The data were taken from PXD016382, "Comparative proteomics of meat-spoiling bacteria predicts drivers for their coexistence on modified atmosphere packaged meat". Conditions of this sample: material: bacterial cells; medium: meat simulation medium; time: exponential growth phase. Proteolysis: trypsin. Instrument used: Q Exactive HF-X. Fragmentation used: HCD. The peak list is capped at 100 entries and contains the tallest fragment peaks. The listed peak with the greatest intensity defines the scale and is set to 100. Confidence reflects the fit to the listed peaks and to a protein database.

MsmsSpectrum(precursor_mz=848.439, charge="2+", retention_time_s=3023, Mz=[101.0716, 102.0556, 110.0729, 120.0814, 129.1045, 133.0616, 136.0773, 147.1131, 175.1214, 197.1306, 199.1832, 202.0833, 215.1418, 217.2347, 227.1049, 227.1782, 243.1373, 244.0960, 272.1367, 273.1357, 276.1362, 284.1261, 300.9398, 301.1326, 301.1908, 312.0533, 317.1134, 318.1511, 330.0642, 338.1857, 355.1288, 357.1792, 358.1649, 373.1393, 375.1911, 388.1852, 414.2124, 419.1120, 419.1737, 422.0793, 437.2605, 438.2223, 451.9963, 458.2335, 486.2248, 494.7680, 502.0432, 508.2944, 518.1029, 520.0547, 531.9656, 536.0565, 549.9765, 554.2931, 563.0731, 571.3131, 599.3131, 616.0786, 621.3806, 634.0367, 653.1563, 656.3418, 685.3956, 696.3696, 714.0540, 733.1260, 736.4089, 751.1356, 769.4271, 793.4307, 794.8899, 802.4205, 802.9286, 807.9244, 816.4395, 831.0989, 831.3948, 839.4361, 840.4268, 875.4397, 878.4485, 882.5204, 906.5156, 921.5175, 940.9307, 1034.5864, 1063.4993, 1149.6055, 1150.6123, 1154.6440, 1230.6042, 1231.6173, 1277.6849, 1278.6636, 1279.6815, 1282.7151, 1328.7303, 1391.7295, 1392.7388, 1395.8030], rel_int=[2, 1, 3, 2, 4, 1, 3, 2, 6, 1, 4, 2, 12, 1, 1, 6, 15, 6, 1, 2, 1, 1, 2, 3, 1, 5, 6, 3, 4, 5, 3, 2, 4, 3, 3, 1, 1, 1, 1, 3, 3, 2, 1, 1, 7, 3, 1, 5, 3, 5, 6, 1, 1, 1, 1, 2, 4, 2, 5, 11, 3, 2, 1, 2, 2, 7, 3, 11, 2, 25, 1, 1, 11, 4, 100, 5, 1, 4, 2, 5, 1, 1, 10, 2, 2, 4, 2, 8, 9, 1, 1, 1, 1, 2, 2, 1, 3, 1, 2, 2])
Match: M(ox)RDENLSSLFVVNR
Estimated probability: 90%
Calculated mass: 1694.8410 Da
Share of listed intensity explained: 6%
Bonds covered: 5 of 13
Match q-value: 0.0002
Protein: Quaternary amine transport ATP-binding protein (RAK27_16970, A0AAW9KDZ1)
Species: Carnobacterium maltaromaticum
Residues whose order the peaks leave open: M1-R2, E4-N5, S7-N13
Ions assigned: 175.1214 is y1, 921.5175 is y8, 1034.5864 is y9, 1277.6849 is y11, 1392.7388 is y12, 419.1737 is b3, 272.1367 is y2-NH3, 839.4361 is precursor-H2O²⁺, 102.0556 is E immonium, 120.0814 is F immonium